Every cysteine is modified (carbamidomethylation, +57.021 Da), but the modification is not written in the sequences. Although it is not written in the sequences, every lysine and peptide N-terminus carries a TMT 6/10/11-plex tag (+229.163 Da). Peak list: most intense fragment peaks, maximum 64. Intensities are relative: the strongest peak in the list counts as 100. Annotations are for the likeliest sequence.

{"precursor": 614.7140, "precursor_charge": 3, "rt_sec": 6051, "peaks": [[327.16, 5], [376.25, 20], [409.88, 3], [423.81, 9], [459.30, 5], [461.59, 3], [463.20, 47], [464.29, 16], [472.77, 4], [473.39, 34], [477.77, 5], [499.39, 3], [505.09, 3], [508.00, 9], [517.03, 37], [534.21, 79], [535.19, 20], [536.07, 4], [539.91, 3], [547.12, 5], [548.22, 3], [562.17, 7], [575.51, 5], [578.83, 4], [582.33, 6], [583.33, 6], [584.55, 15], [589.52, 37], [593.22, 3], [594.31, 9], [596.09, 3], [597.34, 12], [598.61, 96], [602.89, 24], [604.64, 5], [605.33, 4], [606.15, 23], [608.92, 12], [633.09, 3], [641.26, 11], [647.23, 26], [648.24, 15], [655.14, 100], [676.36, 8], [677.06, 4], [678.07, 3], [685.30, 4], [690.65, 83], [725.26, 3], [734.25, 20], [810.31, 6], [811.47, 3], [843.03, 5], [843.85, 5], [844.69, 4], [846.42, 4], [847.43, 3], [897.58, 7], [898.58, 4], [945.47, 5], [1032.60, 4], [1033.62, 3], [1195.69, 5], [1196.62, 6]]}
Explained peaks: 376.25 (y_1); 463.20 (y_2); 534.21 (y_3); 647.23 (y_4); 810.31 (y_5); 897.58 (y_6); 846.42 (b_5); 423.81 (b_5++); 945.47 (b_6); 473.39 (b_6++); 1032.60 (b_7); 517.03 (b_7++); 1195.69 (b_8); 598.61 (b_8++); 655.14 (b_9++); 690.65 (b_10++); 734.25 (b_11++); 508.00 (b_7-H2O++); 589.52 (b_8-H2O++); 608.92 (p-H2O+++); 464.29 (y_2 iso1); 535.19 (y_3 iso1); 811.47 (y_5 iso1); 898.58 (y_6 iso1); 1033.62 (b_7 iso1)
Peptide call: RLSFLVSYIASK (confidence 0.99)
Elemental formula: C81[13C]8H146N18[15N]2O21; Calculated mass: 1841.1181 Da; Intensity explained: 74%; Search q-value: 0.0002; Protein match: Glutamine--tRNA ligase (QARS1, P47897); Location: 68-79; Species: Homo sapiens; Neutral mass: 1841.120 Da; Order not fixed by the main ion series: R1-L5

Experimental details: Source organism: Homo sapiens. The sample: material: cells; health: high grade serous ovarian cancer; extract: acetyl-lysine peptide enrichment (acetylome); multiplexed conditions: cell line pairs (platinum-sensitive and resistant), carboplatin 8 h, 24 h or vehicle, plus bridge channel. Protease used: trypsin. Fragmentation was carried out by CID, with Orbitrap Fusion as the instrument. Fragment masses are of low resolution, good to about 0.5 m/z.